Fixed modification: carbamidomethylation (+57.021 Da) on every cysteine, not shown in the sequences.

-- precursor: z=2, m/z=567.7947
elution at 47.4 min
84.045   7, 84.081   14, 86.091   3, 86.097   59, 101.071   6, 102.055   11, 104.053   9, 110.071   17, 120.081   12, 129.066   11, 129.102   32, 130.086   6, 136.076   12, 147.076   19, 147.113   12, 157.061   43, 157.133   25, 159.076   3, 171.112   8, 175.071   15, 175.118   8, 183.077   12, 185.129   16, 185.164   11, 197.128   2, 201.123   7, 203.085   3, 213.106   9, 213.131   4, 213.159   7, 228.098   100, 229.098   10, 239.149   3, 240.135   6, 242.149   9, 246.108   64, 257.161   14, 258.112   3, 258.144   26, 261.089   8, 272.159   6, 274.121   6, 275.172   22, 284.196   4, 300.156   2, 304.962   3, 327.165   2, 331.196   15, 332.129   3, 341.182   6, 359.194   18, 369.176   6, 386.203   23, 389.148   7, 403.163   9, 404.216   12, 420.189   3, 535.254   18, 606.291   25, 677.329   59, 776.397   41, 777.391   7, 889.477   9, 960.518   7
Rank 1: SSALVAAMEQK (confidence 99%)
Precursor error: -0.2 ppm
Intensity explained: 85%
Bonds covered: 9 of 10
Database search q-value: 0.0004
Order not shown by the fragments: none
Peak assignments: 228.098 -> b3-H2O, 246.108 -> b3, 86.097 -> immonium L/I, 677.329 -> y6, 157.061 -> b2-H2O, 776.397 -> y7, 129.102 -> y1-H2O, 258.144 -> y2-NH3, 606.291 -> y5, 157.133 -> int(AL-CO), 386.203 -> y3-H2O, 275.172 -> y2, 147.076 -> a2, 359.194 -> b4, 535.254 -> y4, 185.129 -> int(AL), 331.196 -> a4, 175.071 -> b2, 257.161 -> y2-H2O, 84.081 -> immonium K-NH3, 147.113 -> y1, 404.216 -> y3, 102.055 -> immonium E, 185.164 -> int(LV-CO), 403.163 -> int(AAME), 889.477 -> y8, 104.053 -> immonium M, 242.149 -> int(VAA), 171.112 -> int(VA), 261.089 -> int(ME), 389.148 -> int(MEQ), 84.045 -> immonium E-H2O, 960.518 -> y9, 213.159 -> int(LV), 130.086 -> y1-NH3, 101.071 -> immonium Q, 341.182 -> b4-H2O, 272.159 -> int(SAL), 274.121 -> int(AAM), 284.196 -> int(ALV), 332.129 -> int(AME), 203.085 -> int(AM), 159.076 -> int(SA)

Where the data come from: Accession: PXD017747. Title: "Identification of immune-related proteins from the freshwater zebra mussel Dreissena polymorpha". Material from Dreissena polymorpha was analysed. Digestion: trypsin. Mass spectrometer: Q Exactive HF.